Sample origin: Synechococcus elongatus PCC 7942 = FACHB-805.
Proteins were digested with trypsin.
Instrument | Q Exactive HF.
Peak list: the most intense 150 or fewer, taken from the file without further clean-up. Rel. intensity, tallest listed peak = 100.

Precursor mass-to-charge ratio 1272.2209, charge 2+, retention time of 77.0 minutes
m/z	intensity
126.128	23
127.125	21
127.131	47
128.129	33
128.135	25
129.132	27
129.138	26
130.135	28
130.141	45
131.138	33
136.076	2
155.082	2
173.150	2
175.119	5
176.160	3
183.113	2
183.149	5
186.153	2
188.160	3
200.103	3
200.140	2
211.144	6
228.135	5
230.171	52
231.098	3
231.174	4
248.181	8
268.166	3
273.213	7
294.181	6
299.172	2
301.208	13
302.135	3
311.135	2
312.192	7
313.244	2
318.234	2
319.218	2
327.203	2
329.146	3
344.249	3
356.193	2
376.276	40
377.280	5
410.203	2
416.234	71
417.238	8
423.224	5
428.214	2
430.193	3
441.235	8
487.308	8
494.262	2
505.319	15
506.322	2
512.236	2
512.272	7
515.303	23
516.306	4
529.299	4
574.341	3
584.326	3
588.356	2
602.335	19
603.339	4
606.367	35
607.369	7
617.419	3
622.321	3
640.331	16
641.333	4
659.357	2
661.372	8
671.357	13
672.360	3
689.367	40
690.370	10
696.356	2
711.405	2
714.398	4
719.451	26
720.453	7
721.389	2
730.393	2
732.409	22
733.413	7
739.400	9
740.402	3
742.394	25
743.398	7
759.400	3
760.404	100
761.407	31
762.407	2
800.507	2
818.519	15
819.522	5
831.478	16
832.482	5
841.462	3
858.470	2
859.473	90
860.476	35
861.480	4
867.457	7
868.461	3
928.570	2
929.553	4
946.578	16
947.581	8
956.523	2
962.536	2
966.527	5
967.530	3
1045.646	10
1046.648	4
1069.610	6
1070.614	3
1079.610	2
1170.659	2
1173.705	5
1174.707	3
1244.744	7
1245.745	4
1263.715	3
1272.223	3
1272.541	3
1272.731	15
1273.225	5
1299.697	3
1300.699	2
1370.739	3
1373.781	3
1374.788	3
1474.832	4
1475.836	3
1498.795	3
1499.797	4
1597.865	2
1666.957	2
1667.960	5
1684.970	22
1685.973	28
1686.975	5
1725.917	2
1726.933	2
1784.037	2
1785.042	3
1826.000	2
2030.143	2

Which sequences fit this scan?
[+229.1629]-ADVSSAVPLTEAQVQVITEK[+229.1629]
ID confidence: very high

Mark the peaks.
376.276 = y1, 505.319 = y2, 606.367 = y3, 719.451 = y4, 818.519 = y5, 946.578 = y6, 1045.646 = y7, 1173.705 = y8, 1244.744 = y9, 1373.781 = y10, 1474.832 = y11, 1684.970 = y13, 1784.037 = y14, 301.208 = b1, 416.234 = b2, 515.303 = b3, 602.335 = b4, 689.367 = b5, 760.404 = b6, 859.473 = b7, 956.523 = b8, 1069.610 = b9, 1170.659 = b10, 1299.697 = b11, 1370.739 = b12, 1498.795 = b13, 1597.865 = b14, 1725.917 = b15, 588.356 = y3-H2O, 800.507 = y5-H2O, 928.570 = y6-H2O, 929.553 = y6-NH3, 1666.957 = y13-H2O, 584.326 = b4-H2O, 671.357 = b5-H2O, 742.394 = b6-H2O, 841.462 = b7-H2O, 273.213 = a1, 487.308 = a3, 574.341 = a4, 661.372 = a5, 732.409 = a6, 831.478 = a7, 1263.715 = prec-NH3++, 1272.223 = prec++, 183.149 = int(PL-CO), 200.103 = int(AQ), 200.140 = int(QV-CO), 211.144 = int(PL), 228.135 = int(QV), 231.098 = int(TE), 268.166 = int(AVP), 294.181 = int(PLT-H2O), 299.172 = int(AQV), 302.135 = int(DVS), 311.135 = int(EAQ-H2O), 312.192 = int(PLT), 327.203 = int(VQV), 329.146 = int(EAQ), 356.193 = int(QVQ), 428.214 = int(EAQV), 430.193 = int(TEAQ), 441.235 = int(PLTE), 512.272 = int(PLTEA), 640.331 = int(PLTEAQ), 230.171 = cleaved tag, 126.128 = tag reporter, 127.125 = tag reporter, 127.131 = tag reporter, 128.129 = tag reporter, 128.135 = tag reporter, 129.132 = tag reporter, 129.138 = tag reporter, 130.135 = tag reporter, 130.141 = tag reporter, 131.138 = tag reporter, 231.174 = cleaved tag M+1, 377.280 = y1 M+1, 417.238 = b2 M+1, 506.322 = y2 M+1, 516.306 = b3 M+1, 603.339 = b4 M+1, 607.369 = y3 M+1, 641.333 = int(PLTEAQ) M+1, 672.360 = b5-H2O M+1, 690.370 = b5 M+1, 720.453 = y4 M+1, 733.413 = a6 M+1, 743.398 = b6-H2O M+1, 761.407 = b6 M+1, 762.407 = b6 M+2, 819.522 = y5 M+1, 832.482 = a7 M+1, 860.476 = b7 M+1, 861.480 = b7 M+2, 947.581 = y6 M+1, 1046.648 = y7 M+1, 1070.614 = b9 M+1, 1174.707 = y8 M+1, 1245.745 = y9 M+1, 1300.699 = b11 M+1, 1374.788 = y10 M+1, 1475.836 = y11 M+1, 1499.797 = b13 M+1, 1685.973 = y13 M+1, 1686.975 = y13 M+2, 1726.933 = b15 M+1, 1785.042 = y14 M+1

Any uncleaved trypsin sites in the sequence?
None.

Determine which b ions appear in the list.
b1, b2, b3, b4, b5, b6, b7, b8, b9, b10, b11, b12, b13, b14 and b15.